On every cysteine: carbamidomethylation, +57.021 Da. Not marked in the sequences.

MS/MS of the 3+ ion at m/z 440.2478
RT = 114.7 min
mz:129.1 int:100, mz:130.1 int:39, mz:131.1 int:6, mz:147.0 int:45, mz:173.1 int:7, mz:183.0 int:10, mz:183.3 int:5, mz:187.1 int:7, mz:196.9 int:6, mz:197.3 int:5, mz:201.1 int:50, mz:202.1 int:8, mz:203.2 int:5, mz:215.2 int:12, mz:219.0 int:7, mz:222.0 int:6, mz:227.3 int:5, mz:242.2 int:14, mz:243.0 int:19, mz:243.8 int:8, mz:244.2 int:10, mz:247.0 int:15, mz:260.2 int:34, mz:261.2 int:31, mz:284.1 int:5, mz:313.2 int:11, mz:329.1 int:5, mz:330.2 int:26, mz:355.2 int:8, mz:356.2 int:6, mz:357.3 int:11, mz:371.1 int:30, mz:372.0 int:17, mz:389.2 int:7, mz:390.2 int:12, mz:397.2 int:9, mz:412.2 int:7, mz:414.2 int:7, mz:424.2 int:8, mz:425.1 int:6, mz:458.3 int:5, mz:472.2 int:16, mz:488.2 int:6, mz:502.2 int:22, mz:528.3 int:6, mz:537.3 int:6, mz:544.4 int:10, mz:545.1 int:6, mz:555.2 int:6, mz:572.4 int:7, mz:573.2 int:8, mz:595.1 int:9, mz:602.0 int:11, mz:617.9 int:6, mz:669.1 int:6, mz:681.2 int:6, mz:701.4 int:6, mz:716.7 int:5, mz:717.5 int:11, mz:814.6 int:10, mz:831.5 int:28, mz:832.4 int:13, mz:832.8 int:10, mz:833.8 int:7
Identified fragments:
y1 +K	147.0
y2 +L	260.2
y3 +E	389.2
y4 +L	502.2
y7 +DTL	831.5
b2 +MD	247.0
b4 +IK	488.2
y1-H2O	129.1
y2-H2O	242.2
y3-H2O	371.1
a2	219.0
y7 isotope	832.4
Proposed sequence: MDIKDTLLELK (prob. 0.99)
Elemental formula: C58H103N13O19S | Error: +0.1 ppm | Cleavages seen: 6 of 10 | Observed mass: 1317.722 Da | Order not fixed by the main ion series: M1-D2, I3-K4, D5-L7

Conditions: The analysed material came from Mus musculus. Enzyme: trypsin. Fragment masses are of low resolution, good to about 0.5 m/z.